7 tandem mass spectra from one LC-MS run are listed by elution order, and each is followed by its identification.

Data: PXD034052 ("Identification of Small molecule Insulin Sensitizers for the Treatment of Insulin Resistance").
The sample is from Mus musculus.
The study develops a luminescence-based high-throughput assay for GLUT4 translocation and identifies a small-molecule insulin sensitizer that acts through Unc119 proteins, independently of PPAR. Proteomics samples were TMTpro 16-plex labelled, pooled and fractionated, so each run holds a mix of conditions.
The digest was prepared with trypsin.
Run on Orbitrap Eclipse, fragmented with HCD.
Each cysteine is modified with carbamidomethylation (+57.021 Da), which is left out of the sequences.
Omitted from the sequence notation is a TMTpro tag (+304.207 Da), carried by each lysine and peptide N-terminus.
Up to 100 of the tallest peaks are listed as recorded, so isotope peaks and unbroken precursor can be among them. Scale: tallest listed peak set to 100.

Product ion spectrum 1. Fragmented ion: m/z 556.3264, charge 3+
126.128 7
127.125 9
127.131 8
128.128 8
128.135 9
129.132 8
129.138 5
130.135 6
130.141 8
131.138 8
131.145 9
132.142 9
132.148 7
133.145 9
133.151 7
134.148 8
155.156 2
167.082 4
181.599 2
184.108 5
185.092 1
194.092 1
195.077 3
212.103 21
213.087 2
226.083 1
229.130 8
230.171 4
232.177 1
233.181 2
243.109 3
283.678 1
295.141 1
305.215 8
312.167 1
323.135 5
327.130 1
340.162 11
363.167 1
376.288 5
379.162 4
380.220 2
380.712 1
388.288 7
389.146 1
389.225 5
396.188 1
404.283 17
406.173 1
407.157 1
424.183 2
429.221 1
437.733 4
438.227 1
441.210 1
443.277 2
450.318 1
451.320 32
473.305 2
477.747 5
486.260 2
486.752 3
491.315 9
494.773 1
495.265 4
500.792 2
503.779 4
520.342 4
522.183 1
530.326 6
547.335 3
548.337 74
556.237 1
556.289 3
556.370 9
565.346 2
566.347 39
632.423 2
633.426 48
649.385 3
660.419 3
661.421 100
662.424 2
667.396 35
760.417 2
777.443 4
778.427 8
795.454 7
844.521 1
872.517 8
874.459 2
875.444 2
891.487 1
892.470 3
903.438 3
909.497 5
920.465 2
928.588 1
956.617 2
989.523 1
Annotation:
ion	m/z
tag reporter	126.128
tag reporter	127.125
tag reporter	127.131
tag reporter	128.128
tag reporter	128.135
tag reporter	129.132
tag reporter	129.138
tag reporter	130.135
tag reporter	130.141
tag reporter	131.138
tag reporter	131.145
tag reporter	132.142
tag reporter	132.148
tag reporter	133.145
tag reporter	133.151
tag reporter	134.148
int PN-CO	184.108
int PN	212.103
int NQ	243.109
y2 2+	283.678
cleaved tag	305.215
int PNQ	340.162
a1	376.288
y4-H2O 2+	389.225
b1	404.283
int PNQT	441.210
y1	451.320
b2-H2O	473.305
b2	491.315
y6-H2O 2+	494.773
y6-NH3 2+	495.265
y6 2+	503.779
a3	520.342
b3-H2O	530.326
b3	548.337
int PNQTD	556.237
y2	566.347
a4	633.426
y3-H2O	649.385
b4	661.421
b4 iso1	662.424
y3	667.396
y4-H2O	777.443
y4-NH3	778.427
y4	795.454
a6	844.521
b6	872.517
y5-H2O	891.487
y5-NH3	892.470
y5	909.497
y6-NH3	989.523
Sequence: VSGLPNQTDK
P(correct): 99%
Not ruled out: nothing close
Share of listed intensity explained: 83%
Bond coverage: 9 of 9
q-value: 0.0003
Protein match: Protein dispatched homolog 1 (Disp1, Q3TDN0)

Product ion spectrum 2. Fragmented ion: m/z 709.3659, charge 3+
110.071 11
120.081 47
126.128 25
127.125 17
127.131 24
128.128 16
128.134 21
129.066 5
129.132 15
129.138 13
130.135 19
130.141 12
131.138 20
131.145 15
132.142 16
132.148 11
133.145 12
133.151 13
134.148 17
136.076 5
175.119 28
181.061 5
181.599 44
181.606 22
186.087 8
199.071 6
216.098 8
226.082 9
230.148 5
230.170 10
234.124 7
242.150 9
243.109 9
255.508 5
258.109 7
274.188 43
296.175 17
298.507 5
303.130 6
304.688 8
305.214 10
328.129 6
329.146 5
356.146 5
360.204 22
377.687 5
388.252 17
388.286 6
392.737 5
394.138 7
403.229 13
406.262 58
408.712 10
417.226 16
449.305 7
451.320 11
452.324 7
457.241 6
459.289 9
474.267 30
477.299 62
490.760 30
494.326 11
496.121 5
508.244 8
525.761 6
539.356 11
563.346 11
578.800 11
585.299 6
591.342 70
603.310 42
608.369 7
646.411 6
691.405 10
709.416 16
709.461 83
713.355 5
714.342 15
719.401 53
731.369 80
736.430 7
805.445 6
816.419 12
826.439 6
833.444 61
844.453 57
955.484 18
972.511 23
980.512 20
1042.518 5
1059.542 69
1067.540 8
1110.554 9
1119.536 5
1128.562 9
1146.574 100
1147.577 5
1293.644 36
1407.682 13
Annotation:
ion	m/z
Imm-F	120.081
tag reporter	126.128
tag reporter	127.125
tag reporter	127.131
tag reporter	128.128
tag reporter	128.134
tag reporter	129.132
tag reporter	129.138
tag reporter	130.135
tag reporter	130.141
tag reporter	131.138
tag reporter	131.145
tag reporter	132.142
tag reporter	132.148
tag reporter	133.145
tag reporter	133.151
tag reporter	134.148
y1	175.119
int AN	186.087
int SQ	216.098
int QL	242.150
int NQ	243.109
int QE	258.109
y2	274.188
int SSQ	303.130
cleaved tag	305.214
int QEA	329.146
y3	403.229
b1	406.262
a2	449.305
y4-NH3	457.241
b2-H2O	459.289
y4	474.267
b2	477.299
a3	563.346
y5-H2O	585.299
b3	591.342
y5	603.310
a4	691.405
y6-H2O	713.355
y6-NH3	714.342
b4	719.401
y6	731.369
a5	805.445
b5-NH3	816.419
y7-H2O	826.439
b5	833.444
y7	844.453
y8-NH3	955.484
y8	972.511
b6	980.512
y9-NH3	1042.518
y9	1059.542
b7	1067.540
y10-H2O	1128.562
y10	1146.574
y10 iso1	1147.577
y11	1293.644
y12	1407.682
Sequence: TANQNFSSQLQEAEVR
P(correct): 99%
Not ruled out: nothing close
Share of listed intensity explained: 73%
Bond coverage: 15 of 15
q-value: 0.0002
Protein match: Myotonin-protein kinase (Dmpk, P54265)

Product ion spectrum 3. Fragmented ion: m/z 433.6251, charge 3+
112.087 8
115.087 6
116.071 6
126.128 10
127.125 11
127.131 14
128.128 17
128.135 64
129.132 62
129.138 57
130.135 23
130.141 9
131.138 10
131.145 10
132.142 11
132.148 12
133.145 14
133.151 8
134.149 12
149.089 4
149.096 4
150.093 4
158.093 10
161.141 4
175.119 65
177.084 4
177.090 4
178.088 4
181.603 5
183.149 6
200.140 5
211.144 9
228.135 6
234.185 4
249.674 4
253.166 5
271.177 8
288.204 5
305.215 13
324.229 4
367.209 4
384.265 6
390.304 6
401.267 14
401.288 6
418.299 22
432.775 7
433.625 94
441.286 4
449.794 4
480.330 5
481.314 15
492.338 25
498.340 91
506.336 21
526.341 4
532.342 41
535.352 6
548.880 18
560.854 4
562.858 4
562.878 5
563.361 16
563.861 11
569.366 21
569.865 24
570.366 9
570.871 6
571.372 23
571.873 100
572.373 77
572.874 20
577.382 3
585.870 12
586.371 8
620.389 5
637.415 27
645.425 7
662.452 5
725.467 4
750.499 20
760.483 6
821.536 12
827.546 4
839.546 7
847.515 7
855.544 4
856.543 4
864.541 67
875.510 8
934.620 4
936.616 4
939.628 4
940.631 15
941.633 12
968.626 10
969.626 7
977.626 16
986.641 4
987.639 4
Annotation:
ion	m/z
Imm-R-NH3	112.087
tag reporter	126.128
tag reporter	127.125
tag reporter	127.131
tag reporter	128.128
tag reporter	128.135
tag reporter	129.132
tag reporter	129.138
tag reporter	130.135
tag reporter	130.141
tag reporter	131.138
tag reporter	131.145
tag reporter	132.142
tag reporter	132.148
tag reporter	133.145
tag reporter	133.151
tag reporter	134.149
y1-NH3	158.093
y1	175.119
int PL-CO	183.149
int NI-CO	200.140
int PL	211.144
int NI	228.135
y4 2+	249.674
y2-NH3	271.177
y2	288.204
cleaved tag	305.215
int PLL	324.229
y6 2+	384.265
a1	390.304
b4 2+	401.267
y3	401.288
b1	418.299
precursor 3+	433.625
y7 2+	441.286
b5 2+	449.794
y4-H2O	480.330
y4-NH3	481.314
y4	498.340
b6 2+	506.336
b2	532.342
b7 2+	562.878
y5-NH3	637.415
b3	645.425
y6-NH3	750.499
y7-NH3	864.541
Sequence: LNIRPLLR
P(correct): 99%
Not ruled out: nothing close
Share of listed intensity explained: 61%
Bond coverage: 7 of 7
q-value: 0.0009
Protein match: 116 kDa U5 small nuclear ribonucleoprotein component (Eftud2, O08810)

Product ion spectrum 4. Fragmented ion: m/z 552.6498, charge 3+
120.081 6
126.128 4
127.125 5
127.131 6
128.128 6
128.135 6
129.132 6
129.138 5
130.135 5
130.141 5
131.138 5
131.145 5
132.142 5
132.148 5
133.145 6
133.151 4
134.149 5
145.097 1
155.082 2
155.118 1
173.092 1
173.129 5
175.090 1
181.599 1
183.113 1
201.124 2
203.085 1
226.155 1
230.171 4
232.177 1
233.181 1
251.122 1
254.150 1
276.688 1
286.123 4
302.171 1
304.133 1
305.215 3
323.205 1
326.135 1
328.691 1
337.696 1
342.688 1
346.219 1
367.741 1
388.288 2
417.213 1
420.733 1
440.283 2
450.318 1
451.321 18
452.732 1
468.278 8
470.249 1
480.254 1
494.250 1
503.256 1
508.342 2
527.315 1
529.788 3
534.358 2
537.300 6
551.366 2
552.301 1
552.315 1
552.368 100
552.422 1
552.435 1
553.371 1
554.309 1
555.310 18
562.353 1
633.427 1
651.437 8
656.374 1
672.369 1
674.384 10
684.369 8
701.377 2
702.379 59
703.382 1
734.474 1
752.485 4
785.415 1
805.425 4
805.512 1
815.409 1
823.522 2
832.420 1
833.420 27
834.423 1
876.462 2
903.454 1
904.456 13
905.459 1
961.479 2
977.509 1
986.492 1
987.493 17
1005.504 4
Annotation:
ion	m/z
Imm-F	120.081
tag reporter	126.128
tag reporter	127.125
tag reporter	127.131
tag reporter	128.128
tag reporter	128.135
tag reporter	129.132
tag reporter	129.138
tag reporter	130.135
tag reporter	130.141
tag reporter	131.138
tag reporter	131.145
tag reporter	132.142
tag reporter	132.148
tag reporter	133.145
tag reporter	133.151
tag reporter	134.149
int AT-CO	145.097
int AT-H2O	155.082
int AT	173.092
int TV-CO	173.129
int MA-CO	175.090
int TV-H2O	183.113
int TV	201.124
int MA	203.085
y2 2+	276.688
int MAT-H2O	286.123
int TVT	302.171
int MAT	304.133
cleaved tag	305.215
y4-H2O 2+	367.741
a1	440.283
y1	451.321
b1	468.278
a2	527.315
y2-H2O	534.358
b2-H2O	537.300
b2	555.310
y3-H2O	633.427
y3	651.437
a3	674.384
b3-H2O	684.369
b3	702.379
b3 iso1	703.382
y4-H2O	734.474
y4	752.485
a4	805.425
y5-H2O	805.512
b4-H2O	815.409
y5	823.522
b4	833.420
b4 iso1	834.423
a5	876.462
b5	904.456
b5 iso1	905.459
a6	977.509
b6-H2O	987.493
b6	1005.504
Sequence: YSFMATVTK
P(correct): 99%
Not ruled out: nothing close
Share of listed intensity explained: 70%
Bond coverage: 8 of 8
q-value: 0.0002
Protein match: S-adenosylhomocysteine hydrolase-like protein 1 (Ahcyl1, Q80SW1)

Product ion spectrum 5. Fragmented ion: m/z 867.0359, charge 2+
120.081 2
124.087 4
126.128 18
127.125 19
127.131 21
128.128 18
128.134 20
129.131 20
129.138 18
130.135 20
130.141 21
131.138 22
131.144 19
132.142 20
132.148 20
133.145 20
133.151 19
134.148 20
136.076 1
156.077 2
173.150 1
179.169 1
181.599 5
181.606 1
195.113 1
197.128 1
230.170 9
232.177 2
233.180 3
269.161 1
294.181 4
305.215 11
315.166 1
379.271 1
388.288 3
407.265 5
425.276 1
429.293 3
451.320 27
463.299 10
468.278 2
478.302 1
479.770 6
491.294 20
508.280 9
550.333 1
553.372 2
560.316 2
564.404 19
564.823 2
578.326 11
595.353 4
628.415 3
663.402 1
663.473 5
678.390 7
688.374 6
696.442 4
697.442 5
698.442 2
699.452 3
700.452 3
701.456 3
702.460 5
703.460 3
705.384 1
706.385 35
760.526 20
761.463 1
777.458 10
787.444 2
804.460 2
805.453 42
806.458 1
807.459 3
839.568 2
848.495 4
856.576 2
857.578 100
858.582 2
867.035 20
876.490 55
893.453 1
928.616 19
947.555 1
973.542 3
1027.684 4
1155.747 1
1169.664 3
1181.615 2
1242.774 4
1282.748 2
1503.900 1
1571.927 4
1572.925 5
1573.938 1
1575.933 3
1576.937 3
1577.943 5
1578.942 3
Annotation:
ion	m/z
tag reporter	126.128
tag reporter	127.125
tag reporter	127.131
tag reporter	128.128
tag reporter	128.134
tag reporter	129.131
tag reporter	129.138
tag reporter	130.135
tag reporter	130.141
tag reporter	131.138
tag reporter	131.144
tag reporter	132.142
tag reporter	132.148
tag reporter	133.145
tag reporter	133.151
tag reporter	134.148
int PP	195.113
int PV	197.128
int PPV	294.181
cleaved tag	305.215
int SQV	315.166
int PPVL	407.265
y5 2+	429.293
y1	451.320
a1	463.299
b1	491.294
a2	550.333
b2-H2O	560.316
y2	564.404
b2	578.326
y3	663.473
a3	678.390
b3-H2O	688.374
b3	706.385
y4	760.526
a4	777.458
b4-H2O	787.444
b4	805.453
b4 iso1	806.458
a5	848.495
y5	857.578
y5 iso1	858.582
precursor 2+	867.035
b5	876.490
y6	928.616
b6	973.542
y7	1027.684
y8	1155.747
b8	1169.664
y9	1242.774
b9	1282.748
Sequence: WSQVAPPVLK
P(correct): 99%
Not ruled out: nothing close
Share of listed intensity explained: 85%
Bond coverage: 9 of 9
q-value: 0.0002
Protein match: ER membrane protein complex subunit 1 (Emc1, Q8C7X2)

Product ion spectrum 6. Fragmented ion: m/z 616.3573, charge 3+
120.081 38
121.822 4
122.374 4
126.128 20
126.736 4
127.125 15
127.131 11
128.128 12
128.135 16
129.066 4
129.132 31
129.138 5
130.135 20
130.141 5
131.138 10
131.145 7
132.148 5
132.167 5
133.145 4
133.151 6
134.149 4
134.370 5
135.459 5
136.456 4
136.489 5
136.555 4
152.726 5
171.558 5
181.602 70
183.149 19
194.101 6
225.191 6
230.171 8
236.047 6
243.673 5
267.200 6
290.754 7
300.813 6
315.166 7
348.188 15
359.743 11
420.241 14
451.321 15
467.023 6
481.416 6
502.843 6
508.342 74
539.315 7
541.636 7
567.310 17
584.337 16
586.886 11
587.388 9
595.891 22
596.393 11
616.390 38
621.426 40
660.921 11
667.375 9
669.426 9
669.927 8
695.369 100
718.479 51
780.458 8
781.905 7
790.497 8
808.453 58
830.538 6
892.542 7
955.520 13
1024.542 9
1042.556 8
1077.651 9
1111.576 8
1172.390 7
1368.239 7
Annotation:
ion	m/z
Imm-F	120.081
tag reporter	126.128
tag reporter	127.125
tag reporter	127.131
tag reporter	128.128
tag reporter	128.135
tag reporter	129.132
tag reporter	129.138
tag reporter	130.135
tag reporter	130.141
tag reporter	131.138
tag reporter	131.145
tag reporter	132.148
tag reporter	133.145
tag reporter	133.151
tag reporter	134.149
y4 2+	359.743
b1	420.241
y1	451.321
y2	508.342
a2	539.315
b2	567.310
y3	621.426
a3	667.375
b3	695.369
y4	718.479
a4	780.458
b4	808.453
y6	892.542
b5	955.520
b6-H2O	1024.542
b6	1042.556
b7-H2O	1111.576
Sequence: DFQLFSSPLGK
P(correct): 99%
Not ruled out: nothing close
Share of listed intensity explained: 61%
Bond coverage: 10 of 10
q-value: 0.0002
Protein match: Serotransferrin (Tf, Q921I1)

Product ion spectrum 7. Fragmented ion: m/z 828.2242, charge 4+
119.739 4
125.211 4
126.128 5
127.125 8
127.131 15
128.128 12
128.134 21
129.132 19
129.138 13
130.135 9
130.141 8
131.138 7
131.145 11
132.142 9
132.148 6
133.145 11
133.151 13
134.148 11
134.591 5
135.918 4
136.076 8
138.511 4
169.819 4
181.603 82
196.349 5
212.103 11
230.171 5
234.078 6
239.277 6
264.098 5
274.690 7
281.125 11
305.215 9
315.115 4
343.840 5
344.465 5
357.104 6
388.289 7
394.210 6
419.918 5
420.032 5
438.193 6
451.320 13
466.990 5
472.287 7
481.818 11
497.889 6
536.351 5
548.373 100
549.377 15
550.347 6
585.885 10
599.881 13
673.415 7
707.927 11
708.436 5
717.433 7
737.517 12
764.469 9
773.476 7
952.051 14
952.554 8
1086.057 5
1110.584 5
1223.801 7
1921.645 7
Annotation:
ion	m/z
tag reporter	126.128
tag reporter	127.125
tag reporter	127.131
tag reporter	128.128
tag reporter	128.134
tag reporter	129.132
tag reporter	129.138
tag reporter	130.135
tag reporter	130.141
tag reporter	131.138
tag reporter	131.145
tag reporter	132.142
tag reporter	132.148
tag reporter	133.145
tag reporter	133.151
tag reporter	134.148
Imm-Y	136.076
int PN	212.103
y2 2+	274.690
cleaved tag	305.215
y1	451.320
b3 2+	481.818
y2	548.373
y2 iso1	549.377
b4 2+	550.347
b5 2+	599.881
b6 2+	673.415
b7-H2O 2+	707.927
b7-H2O 2+ iso1	708.436
b1	737.517
b8-H2O 2+	764.469
b8 2+	773.476
b11 2+	952.051
b11 2+ iso1	952.554
Sequence: KPQHVFSILEDYGLDPNSIPK
P(correct): 90%
Not ruled out: nothing close
Share of listed intensity explained: 64%
Bond coverage: 9 of 20
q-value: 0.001
Protein match: tRNA (guanine(10)-N(2))-methyltransferase TRMT11 (Trmt11, Q9CWH5)